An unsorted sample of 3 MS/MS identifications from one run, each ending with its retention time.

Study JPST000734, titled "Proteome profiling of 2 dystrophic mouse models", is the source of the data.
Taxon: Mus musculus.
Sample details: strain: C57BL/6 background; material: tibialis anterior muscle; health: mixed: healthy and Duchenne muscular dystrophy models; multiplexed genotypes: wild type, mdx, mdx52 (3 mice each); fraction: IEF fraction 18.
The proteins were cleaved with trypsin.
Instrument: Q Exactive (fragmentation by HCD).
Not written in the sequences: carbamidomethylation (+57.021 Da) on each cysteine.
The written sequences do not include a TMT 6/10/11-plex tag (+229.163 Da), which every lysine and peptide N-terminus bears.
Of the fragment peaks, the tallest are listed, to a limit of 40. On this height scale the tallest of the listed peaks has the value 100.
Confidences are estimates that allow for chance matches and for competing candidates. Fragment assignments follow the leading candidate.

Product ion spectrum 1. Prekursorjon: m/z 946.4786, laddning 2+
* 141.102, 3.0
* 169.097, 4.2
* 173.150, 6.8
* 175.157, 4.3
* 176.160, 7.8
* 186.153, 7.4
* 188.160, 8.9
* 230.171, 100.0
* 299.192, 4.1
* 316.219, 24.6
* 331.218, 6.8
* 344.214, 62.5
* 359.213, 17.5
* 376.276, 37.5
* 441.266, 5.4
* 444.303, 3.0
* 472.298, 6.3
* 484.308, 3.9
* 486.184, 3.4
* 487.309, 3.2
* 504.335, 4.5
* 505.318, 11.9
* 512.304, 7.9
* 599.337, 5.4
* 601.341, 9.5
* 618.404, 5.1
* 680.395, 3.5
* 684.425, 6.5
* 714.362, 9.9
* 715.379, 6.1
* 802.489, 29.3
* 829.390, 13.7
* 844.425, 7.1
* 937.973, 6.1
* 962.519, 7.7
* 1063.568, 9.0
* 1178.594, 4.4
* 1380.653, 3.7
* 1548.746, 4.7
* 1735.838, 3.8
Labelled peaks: y1 +K 376.276 | y2 +E 505.318 | y3 +L 618.404 | y5 +PS 802.489 | y6 +C 962.519 | y7 +T 1063.568 | y8 +D 1178.594 | y10 +SN[Deamidated] 1380.653 | y12 +PA 1548.746 | b1 +N 344.214 | b2 +P 441.266 | b3 +A 512.304 | b4 +S 599.337 | b5 +N[Deamidated] 714.362 | b6 +D 829.390 | y2-H2O 487.309 | a1 316.219 | a3 484.308 | precursor-NH3²⁺ 937.973 | int PA-CO 141.102 | int PA 169.097 | int PASN[Deamidated]D 486.184 | intact tag 230.171
Proposed peptide: NPASN[Deamidated]DTCPSLEK (prob. 99%)
Retention time: 33.4 min

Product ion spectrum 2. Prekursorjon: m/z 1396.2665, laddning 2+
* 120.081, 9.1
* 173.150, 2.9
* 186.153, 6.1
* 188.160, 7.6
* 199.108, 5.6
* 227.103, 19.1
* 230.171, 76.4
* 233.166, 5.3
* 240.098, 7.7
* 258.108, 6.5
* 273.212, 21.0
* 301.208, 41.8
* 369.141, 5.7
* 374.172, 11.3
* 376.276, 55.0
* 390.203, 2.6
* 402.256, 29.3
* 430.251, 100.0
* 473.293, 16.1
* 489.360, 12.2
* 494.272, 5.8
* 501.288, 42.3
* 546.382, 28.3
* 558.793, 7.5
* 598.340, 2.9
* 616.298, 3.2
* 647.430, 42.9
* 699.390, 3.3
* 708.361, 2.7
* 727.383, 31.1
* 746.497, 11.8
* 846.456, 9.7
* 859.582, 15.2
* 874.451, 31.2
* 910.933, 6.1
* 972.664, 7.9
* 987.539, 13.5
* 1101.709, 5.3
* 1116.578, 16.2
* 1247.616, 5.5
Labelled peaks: y1 +K 376.276 | y2 +I 489.360 | y3 +G 546.382 | y4 +T 647.430 | y5 +V 746.497 | y6 +L 859.582 | y7 +I 972.664 | y8 +E 1101.709 | b1 +A 301.208 | b2 +E 430.251 | b3 +A 501.288 | b4 +P 598.340 | b5 +E 727.383 | b6 +F 874.451 | b7 +I 987.539 | b8 +E 1116.578 | b9 +M 1247.616 | a1 273.212 | a2 402.256 | a3 473.293 | a5 699.390 | a6 846.456 | int PE-CO 199.108 | int PE 227.103 | int EQ-H2O 240.098 | int EQ 258.108 | int PEF 374.172 | int EFI 390.203 | int PEFIE 616.298 | imm. F 120.081 | intact tag 230.171
Proposed peptide: AEAPEFIEMSVEQEILVTGIK (prob. 99%)
Retention time: 60.7 min

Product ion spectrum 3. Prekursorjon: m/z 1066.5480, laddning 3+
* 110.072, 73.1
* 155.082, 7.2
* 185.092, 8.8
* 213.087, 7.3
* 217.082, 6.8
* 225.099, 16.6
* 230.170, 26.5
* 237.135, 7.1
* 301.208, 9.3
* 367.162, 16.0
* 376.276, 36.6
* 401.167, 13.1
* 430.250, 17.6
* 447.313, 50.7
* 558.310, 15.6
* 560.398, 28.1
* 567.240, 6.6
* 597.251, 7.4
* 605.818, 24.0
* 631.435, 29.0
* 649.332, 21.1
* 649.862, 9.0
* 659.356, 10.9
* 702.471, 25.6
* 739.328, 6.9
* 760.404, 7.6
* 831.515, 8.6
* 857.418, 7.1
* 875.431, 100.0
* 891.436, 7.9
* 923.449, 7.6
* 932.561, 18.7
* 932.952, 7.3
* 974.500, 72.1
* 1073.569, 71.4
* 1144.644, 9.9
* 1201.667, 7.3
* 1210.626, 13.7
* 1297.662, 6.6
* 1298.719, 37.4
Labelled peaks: y1 +K 376.276 | y2 +A 447.313 | y3 +L 560.398 | y4 +A 631.435 | y5 +A 702.471 | y6 +E 831.515 | y7 +T 932.561 | y9 +PD 1144.644 | y10 +G 1201.667 | y11 +P 1298.719 | y11²⁺ 649.862 | b1 +A 301.208 | b2 +E 430.250 | b3 +Q 558.310 | b4 +T 659.356 | b5 +T 760.404 | b6 +D 875.431 | b7 +V 974.500 | b8 +V 1073.569 | b9 +H 1210.626 | b9²⁺ 605.818 | b10 +S 1297.662 | b10²⁺ 649.332 | b6-H2O 857.418 | int PG 155.082 | int SP 185.092 | int PD 213.087 | int TD 217.082 | int HS 225.099 | int VH 237.135 | int PGPD 367.162 | int PSTD 401.167 | int PGPDTE 597.251 | imm. H 110.072 | intact tag 230.170
Proposed peptide: AEQTTDVVHSPSTDTTPGPDTEAALAK (prob. 99%)
Retention time: 39.9 min